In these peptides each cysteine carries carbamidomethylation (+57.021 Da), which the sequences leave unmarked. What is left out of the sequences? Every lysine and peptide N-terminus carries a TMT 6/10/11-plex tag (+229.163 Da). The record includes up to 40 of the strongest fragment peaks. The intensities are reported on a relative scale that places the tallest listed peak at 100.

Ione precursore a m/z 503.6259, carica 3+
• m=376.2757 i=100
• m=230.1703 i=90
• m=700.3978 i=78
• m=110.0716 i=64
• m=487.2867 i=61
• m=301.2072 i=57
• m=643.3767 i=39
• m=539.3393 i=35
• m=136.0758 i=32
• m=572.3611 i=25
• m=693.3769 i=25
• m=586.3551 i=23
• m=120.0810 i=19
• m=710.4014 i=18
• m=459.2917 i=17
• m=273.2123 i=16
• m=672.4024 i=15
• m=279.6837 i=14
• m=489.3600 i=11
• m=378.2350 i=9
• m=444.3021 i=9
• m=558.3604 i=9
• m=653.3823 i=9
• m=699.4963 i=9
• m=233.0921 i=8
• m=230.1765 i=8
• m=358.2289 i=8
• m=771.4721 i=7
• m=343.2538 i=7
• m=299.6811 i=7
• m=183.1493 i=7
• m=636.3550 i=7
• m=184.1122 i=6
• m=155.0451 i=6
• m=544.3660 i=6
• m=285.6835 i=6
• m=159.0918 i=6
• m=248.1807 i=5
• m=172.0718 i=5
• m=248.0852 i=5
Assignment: AWVGGVGNYK
Confidence: 99%
Other contenders: none in contention
PTMs: only the fixed ones; Backbone bonds with an ion: 9 of 9; Source protein: Branched-chain-amino-acid aminotransferase, mitochondrial (BCAT2, O15382); Position in protein: 220-229; Precursor neutral mass: 1507.856 Da; Order not fixed by the main ion series: none
Ions assigned:
| m/z | ion |
|---|---|
| 136.0758 | immonium Y |
| 159.0918 | immonium W |
| 172.0718 | GN internal |
| 230.1703 | whole tag |
| 273.2123 | a1 |
| 301.2072 | b1 |
| 376.2757 | y1 |
| 459.2917 | a2 |
| 487.2867 | b2 |
| 539.3393 | y2 |
| 558.3604 | a3 |
| 586.3551 | b3 |
| 636.3550 | y3-17 |
| 643.3767 | b4 |
| 653.3823 | y3 |
| 672.4024 | a5 |
| 693.3769 | y4-17 |
| 700.3978 | b5 |
| 710.4014 | y4 |

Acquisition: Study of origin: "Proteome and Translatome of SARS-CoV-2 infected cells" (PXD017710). Sample organism: Homo sapiens. The sample: run type: fraction series; material: cells; fraction: 7. The proteins underwent trypsin digestion. Instrument and fragmentation method: Q Exactive HF, HCD.